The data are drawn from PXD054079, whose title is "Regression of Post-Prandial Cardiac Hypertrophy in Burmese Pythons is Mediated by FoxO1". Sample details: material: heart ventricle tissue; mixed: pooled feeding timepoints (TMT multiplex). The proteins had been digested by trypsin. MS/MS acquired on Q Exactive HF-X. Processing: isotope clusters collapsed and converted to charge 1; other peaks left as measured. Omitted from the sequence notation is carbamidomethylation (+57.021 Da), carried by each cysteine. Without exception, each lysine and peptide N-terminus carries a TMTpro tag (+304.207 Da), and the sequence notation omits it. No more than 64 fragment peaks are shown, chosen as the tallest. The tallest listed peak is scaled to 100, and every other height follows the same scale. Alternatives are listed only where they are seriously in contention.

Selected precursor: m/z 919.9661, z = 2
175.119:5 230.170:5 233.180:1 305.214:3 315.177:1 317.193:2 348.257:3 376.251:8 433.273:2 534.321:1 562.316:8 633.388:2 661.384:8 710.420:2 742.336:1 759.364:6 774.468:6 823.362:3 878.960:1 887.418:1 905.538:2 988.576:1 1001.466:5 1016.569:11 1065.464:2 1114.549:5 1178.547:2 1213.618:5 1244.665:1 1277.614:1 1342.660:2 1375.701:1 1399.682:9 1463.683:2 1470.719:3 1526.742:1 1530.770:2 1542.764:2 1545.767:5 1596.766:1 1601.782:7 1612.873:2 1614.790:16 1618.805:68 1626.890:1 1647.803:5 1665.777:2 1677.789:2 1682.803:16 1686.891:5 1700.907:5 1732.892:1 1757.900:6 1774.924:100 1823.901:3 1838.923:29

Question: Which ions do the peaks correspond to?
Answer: {"1838.923": "p", "1016.569": "b7", "1399.682": "y13-64", "376.251": "b1", "562.316": "b3", "661.384": "b4", "759.364": "y7-64", "774.468": "b5", "175.119": "y1", "1114.549": "y10-64", "1213.618": "y11-64", "1001.466": "y9-64", "305.214": "tag ion", "348.257": "a1", "823.362": "y7", "433.273": "b2", "317.193": "y3", "633.388": "a4", "1342.660": "y12-64", "1463.683": "y13", "1065.464": "y9", "1178.547": "y10", "887.418": "y8-64", "1244.665": "b9", "1375.701": "b10", "1277.614": "y11", "534.321": "a3", "988.576": "a7"}

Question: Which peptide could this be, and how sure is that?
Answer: AGEVLNQPMMM[Oxidation]AAR (prob. 90%); or AGEVLNQPMM[Oxidation]MAAR (prob. 10%)
Same sequence; the site is what is uncertain.